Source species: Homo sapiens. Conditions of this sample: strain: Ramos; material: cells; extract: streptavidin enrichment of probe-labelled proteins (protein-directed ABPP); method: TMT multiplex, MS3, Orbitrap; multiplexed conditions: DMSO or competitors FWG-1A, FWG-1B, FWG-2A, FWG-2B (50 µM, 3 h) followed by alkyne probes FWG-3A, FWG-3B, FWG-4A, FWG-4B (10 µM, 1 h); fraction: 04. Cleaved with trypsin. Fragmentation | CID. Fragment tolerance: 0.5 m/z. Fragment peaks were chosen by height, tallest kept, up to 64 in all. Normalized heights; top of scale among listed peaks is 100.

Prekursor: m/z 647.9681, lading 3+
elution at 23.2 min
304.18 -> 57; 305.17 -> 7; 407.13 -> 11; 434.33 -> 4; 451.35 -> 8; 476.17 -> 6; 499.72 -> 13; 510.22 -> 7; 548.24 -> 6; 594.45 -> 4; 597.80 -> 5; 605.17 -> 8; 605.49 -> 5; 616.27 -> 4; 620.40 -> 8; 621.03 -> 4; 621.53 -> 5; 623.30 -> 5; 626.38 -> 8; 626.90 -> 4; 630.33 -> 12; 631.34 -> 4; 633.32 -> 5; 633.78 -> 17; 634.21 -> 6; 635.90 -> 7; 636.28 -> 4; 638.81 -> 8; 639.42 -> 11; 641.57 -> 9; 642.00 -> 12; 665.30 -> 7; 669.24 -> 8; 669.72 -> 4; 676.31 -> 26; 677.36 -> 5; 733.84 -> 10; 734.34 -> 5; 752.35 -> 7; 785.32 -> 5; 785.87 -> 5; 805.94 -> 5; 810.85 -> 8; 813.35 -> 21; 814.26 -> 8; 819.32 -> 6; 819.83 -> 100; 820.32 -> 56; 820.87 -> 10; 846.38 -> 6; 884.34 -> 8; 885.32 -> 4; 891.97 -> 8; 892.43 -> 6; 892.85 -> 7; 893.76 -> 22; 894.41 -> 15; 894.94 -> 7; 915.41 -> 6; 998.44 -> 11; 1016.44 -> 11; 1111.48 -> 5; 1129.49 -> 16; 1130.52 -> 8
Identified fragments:
y2+ +ER: 304.18
y4+ +GD: 476.17
y5+ +E: 605.17
y6+ +A: 676.31
y7+ +H: 813.35
y7++: 407.13
y11++: 639.42
b1+ +[+304.2071]-E: 434.33
b3+ +AC[+57.0215]: 665.30
b4+ +S: 752.35
b5+ +Y: 915.41
b6+ +T: 1016.44
b7+ +I: 1129.49
b8++ +H: 633.78
b10++ +AE: 733.84
b12++ +GD: 819.83
b13++ +E: 884.34
y11-H2O++: 630.33
b6-H2O+: 998.44
b7-H2O+: 1111.48
b12-H2O++: 810.85
precursor-H2O+++: 642.00
y6+ iso1: 677.36
y7+ iso1: 814.26
b7+ iso1: 1130.52
Top candidate: [+304.2071]-EAC[+57.0215]SYTIHAEGDER
Estimated confidence: 99%
Formula: C74[13C]7H125N21[15N]2O30S; Precursor mass error: -1.8 ppm; Backbone bonds with an ion: 11 of 13; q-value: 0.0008; Protein: Malonate--CoA ligase ACSF3, mitochondrial (ACSF3, Q4G176); Protein positions: 397-410; Observed mass: 1940.882 Da; Order not fixed by the main ion series: A2-C3, G11-D12